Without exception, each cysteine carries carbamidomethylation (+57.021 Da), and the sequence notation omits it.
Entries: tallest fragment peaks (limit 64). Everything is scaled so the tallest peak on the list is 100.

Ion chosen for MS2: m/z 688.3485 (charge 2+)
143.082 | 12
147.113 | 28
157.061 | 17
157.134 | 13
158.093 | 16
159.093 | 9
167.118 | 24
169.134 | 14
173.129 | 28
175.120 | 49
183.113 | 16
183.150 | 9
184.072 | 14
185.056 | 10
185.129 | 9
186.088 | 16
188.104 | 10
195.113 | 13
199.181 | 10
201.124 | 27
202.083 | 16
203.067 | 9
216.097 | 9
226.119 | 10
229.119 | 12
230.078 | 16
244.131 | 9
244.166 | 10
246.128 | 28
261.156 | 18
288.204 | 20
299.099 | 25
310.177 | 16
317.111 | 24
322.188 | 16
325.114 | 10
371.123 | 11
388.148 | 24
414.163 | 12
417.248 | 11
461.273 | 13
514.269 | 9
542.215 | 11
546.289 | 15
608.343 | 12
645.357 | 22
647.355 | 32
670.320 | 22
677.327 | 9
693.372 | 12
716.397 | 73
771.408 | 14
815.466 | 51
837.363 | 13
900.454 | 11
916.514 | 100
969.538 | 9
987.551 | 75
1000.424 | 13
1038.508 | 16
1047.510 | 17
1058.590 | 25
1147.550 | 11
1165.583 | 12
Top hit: VTQFEYFTVNK (99%)
Mods: none; Calculated monoisotopic mass: 1374.6820 Da; Precursor mass error: +0.3 ppm; Share of listed intensity explained: 15%; From protein: NADH dehydrogenase [ubiquinone] 1 beta subcomplex subunit 4 (A0A8R2M5Q0); Location: 59-69; Organism: Bombyx mori; Observed mass: 1374.682 Da; Residues whose order the peaks leave open: V1-T2, T8-V9
Interpreted peaks: y1 at 147.11; a2 at 173.13; b2-H2O at 183.11; b2 at 201.12; y2-NH3 at 244.13; y2 at 261.16; y4 at 461.27; y5 at 608.34; y6 at 771.41; y7 at 900.45; y8 at 1047.51

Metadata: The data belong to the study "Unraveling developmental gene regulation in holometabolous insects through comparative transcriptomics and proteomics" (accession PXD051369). Source organism: Bombyx mori. The sample: material: whole animal; time: pupa, day 3 post-pupation; stage: pupa. The peptides result from digestion with trypsin. Data were collected with HCD fragmentation on Orbitrap Exploris 480.